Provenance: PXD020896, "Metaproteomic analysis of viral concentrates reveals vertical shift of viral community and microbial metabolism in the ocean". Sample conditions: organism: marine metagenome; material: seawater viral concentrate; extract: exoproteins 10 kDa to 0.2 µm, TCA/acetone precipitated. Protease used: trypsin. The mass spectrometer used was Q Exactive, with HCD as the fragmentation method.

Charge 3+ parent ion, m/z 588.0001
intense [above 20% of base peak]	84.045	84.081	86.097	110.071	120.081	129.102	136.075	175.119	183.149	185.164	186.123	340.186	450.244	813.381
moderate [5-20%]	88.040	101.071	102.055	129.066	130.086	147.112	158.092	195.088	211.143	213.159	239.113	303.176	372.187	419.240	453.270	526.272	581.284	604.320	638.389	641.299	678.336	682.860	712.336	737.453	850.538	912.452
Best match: VLGKPIELVTADHQNK
Confidence: high
Mods: none
Formula: C78H132N22O24
Error: -0.0 ppm
Explained intensity: 66%
Bond coverage: 9 of 15
Order not fixed by the main ion series: V1-L2, G3-K4, P5-E7, H13-N15
Peak assignments:
84.045	immonium E-18
84.081	immonium K-17
86.097	immonium L/I
88.040	immonium D
101.071	immonium Q
102.055	immonium E
110.071	immonium H
129.102	y1-18
130.086	y1-17
147.112	y1
185.164	a2
213.159	b2
340.186	int PIE
372.187	y3-17
453.270	int PIEL
526.272	y4
641.299	y5
682.860	y12^2+
712.336	y6
737.453	b7
813.381	y7
850.538	b8
912.452	y8